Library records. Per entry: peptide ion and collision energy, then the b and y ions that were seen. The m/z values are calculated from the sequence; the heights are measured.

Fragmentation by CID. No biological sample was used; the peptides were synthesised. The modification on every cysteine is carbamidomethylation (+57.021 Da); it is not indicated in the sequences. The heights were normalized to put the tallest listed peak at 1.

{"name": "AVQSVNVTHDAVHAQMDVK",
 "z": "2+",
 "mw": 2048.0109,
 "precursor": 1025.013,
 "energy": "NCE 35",
 "mz_array": [299.171, 361.208, 386.203, 485.272, 492.249, 599.315, 611.315, 620.307, 676.325, 679.844, 691.344, 698.383, 715.363, 725.859, 779.392, 782.880, 799.431, 828.403, 832.415, 844.912, 875.931, 902.426, 927.472, 936.490, 939.960, 951.960, 989.494, 998.509, 1051.517, 1113.536, 1122.554, 1221.622, 1250.595, 1351.642, 1358.681, 1429.718, 1450.711, 1557.777, 1564.754, 1663.822, 1688.817, 1803.844, 1902.913],
 "intensity_array": [0.01, 0.01, 0.01, 0.01, 0.05, 0.02, 0.01, 0.05, 0.01, 0.06, 0.15, 0.05, 0.04, 0.01, 0.08, 0.09, 0.02, 0.27, 0.02, 0.06, 0.06, 1.00, 0.08, 0.05, 0.05, 0.37, 0.02, 0.18, 0.15, 0.16, 0.10, 0.39, 0.20, 0.38, 0.21, 0.16, 0.10, 0.08, 0.23, 0.02, 0.04, 0.07, 0.01],
 "assignment": ["b(3)", "y(3)", "b(4)", "b(5)", "y(4)", "b(6)", "b(12) 2+", "y(5)", "y(12) 2+", "b(13) 2+", "y(6)", "b(7)", "b(14) 2+", "y(13) 2+", "b(15) 2+", "y(14) 2+", "b(8)", "y(7)", "y(15) 2+", "b(16) 2+", "y(16) 2+", "b(17) 2+", "y(8)", "b(9)", "y(17) 2+", "b(18) 2+", "y(18) 2+", "y(9)", "b(10)", "y(10)", "b(11)", "b(12)", "y(11)", "y(12)", "b(13)", "b(14)", "y(13)", "b(15)", "y(14)", "y(15)", "b(16)", "b(17)", "b(18)"]}

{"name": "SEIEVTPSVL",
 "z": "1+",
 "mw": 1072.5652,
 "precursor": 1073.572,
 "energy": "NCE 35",
 "mz_array": [318.202, 330.166, 415.255, 459.209, 516.303, 558.277, 615.371, 659.325, 744.414, 756.377, 843.409, 857.498, 942.478, 986.540],
 "intensity_array": [0.01, 0.01, 0.66, 0.02, 0.42, 0.07, 0.05, 0.53, 0.04, 0.03, 0.13, 0.04, 1.00, 0.01],
 "assignment": ["y(3)", "b(3)", "y(4)", "b(4)", "y(5)", "b(5)", "y(6)", "b(6)", "y(7)", "b(7)", "b(8)", "y(8)", "b(9)", "y(9)"]}

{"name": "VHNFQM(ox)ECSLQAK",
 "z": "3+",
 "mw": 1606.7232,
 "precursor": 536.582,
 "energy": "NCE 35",
 "mz_array": [176.092, 218.150, 230.150, 237.135, 273.666, 313.656, 346.208, 351.178, 353.681, 387.174, 418.203, 451.695, 459.293, 491.720, 498.246, 531.710, 546.325, 555.750, 575.226, 626.305, 629.284, 631.768, 686.305, 695.798, 706.355, 731.316, 754.835, 773.340, 835.398, 902.383, 982.433, 1062.413, 1149.445, 1262.529],
 "intensity_array": [0.01, 0.23, 0.02, 0.09, 0.03, 0.17, 0.38, 0.07, 0.14, 0.79, 0.11, 0.90, 0.33, 0.84, 0.20, 0.06, 0.84, 0.17, 0.17, 0.69, 0.04, 0.09, 0.28, 0.67, 1.00, 0.53, 0.01, 0.17, 0.69, 0.21, 0.15, 0.01, 0.01, 0.01],
 "assignment": ["b(3) 2+", "y(2)", "y(4) 2+", "b(2)", "y(5) 2+", "b(5) 2+", "y(3)", "b(3)", "y(6) 2+", "b(6) 2+", "y(7) 2+", "b(7) 2+", "y(4)", "y(8) 2+", "b(4)", "b(8) 2+", "y(5)", "y(9) 2+", "b(9) 2+", "b(5)", "y(10) 2+", "b(10) 2+", "y(11) 2+", "b(11) 2+", "y(6)", "b(12) 2+", "y(12) 2+", "b(6)", "y(7)", "b(7)", "y(8)", "b(8)", "b(9)", "b(10)"]}

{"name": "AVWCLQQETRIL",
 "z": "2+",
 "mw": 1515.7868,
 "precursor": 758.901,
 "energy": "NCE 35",
 "mz_array": [245.186, 357.192, 380.222, 401.287, 444.251, 502.335, 517.223, 580.808, 630.307, 631.377, 636.811, 673.848, 693.353, 723.382, 886.424, 887.495, 1000.579, 1015.467, 1116.514, 1160.609, 1272.615, 1346.688, 1385.699, 1445.757],
 "intensity_array": [0.03, 0.01, 0.01, 0.04, 0.01, 0.05, 0.01, 0.01, 0.03, 0.04, 1.00, 0.12, 0.38, 0.01, 0.03, 0.03, 0.02, 0.04, 0.05, 0.02, 0.13, 0.01, 0.01, 0.01],
 "assignment": ["y(2)", "b(3)", "y(6) 2+", "y(3)", "y(7) 2+", "y(4)", "b(4)", "y(9) 2+", "b(5)", "y(5)", "b(10) 2+", "y(10) 2+", "b(11) 2+", "y(11) 2+", "b(7)", "y(7)", "y(8)", "b(8)", "b(9)", "y(9)", "b(10)", "y(10)", "b(11)", "y(11)"]}

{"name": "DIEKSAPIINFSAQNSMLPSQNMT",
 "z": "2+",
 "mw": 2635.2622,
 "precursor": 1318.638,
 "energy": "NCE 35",
 "mz_array": [486.256, 493.208, 573.288, 580.240, 644.325, 677.292, 741.378, 790.376, 854.462, 858.434, 921.417, 923.954, 967.546, 980.496, 1008.449, 1072.538, 1081.589, 1122.492, 1136.568, 1140.062, 1193.589, 1204.583, 1228.657, 1250.550, 1259.109, 1261.125, 1321.588, 1386.726, 1408.620, 1514.785, 1555.688, 1628.828, 1669.731, 1715.860, 1782.815, 1846.900, 1895.899, 1959.984, 1992.952],
 "intensity_array": [0.01, 0.02, 0.03, 0.01, 0.14, 1.00, 0.02, 0.29, 0.11, 0.01, 0.05, 0.01, 0.26, 0.01, 0.06, 0.02, 0.09, 0.10, 0.05, 0.01, 0.07, 0.06, 0.16, 0.28, 0.24, 0.02, 0.01, 0.08, 0.13, 0.11, 0.09, 0.09, 0.22, 0.06, 0.11, 0.18, 0.01, 0.84, 0.18],
 "assignment": ["b(4)", "y(4)", "b(5)", "y(5)", "b(6)", "y(6)", "b(7)", "y(7)", "b(8)", "b(16) 2+", "y(8)", "b(17) 2+", "b(9)", "b(18) 2+", "y(9)", "b(20) 2+", "b(10)", "y(10)", "b(21) 2+", "y(21) 2+", "b(22) 2+", "y(22) 2+", "b(11)", "y(11)", "b(23) 2+", "y(23) 2+", "y(12)", "b(13)", "y(13)", "b(14)", "y(14)", "b(15)", "y(15)", "b(16)", "y(16)", "b(17)", "y(17)", "b(18)", "y(18)"]}

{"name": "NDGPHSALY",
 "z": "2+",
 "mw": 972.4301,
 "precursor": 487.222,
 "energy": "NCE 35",
 "mz_array": [182.081, 230.077, 261.109, 287.099, 295.165, 340.143, 344.177, 366.202, 372.687, 384.151, 396.685, 430.201, 453.234, 521.210, 590.293, 608.242, 679.279, 687.346, 744.367, 792.363, 859.394],
 "intensity_array": [0.51, 0.11, 0.01, 0.01, 0.10, 0.01, 0.01, 0.01, 0.03, 0.01, 0.18, 0.05, 0.02, 0.04, 0.01, 0.01, 0.13, 0.04, 0.24, 1.00, 0.01],
 "assignment": ["y(1)", "b(2)", "b(5) 2+", "b(3)", "y(2)", "b(7) 2+", "y(6) 2+", "y(3)", "y(7) 2+", "b(4)", "b(8) 2+", "y(8) 2+", "y(4)", "b(5)", "y(5)", "b(6)", "b(7)", "y(6)", "y(7)", "b(8)", "y(8)"]}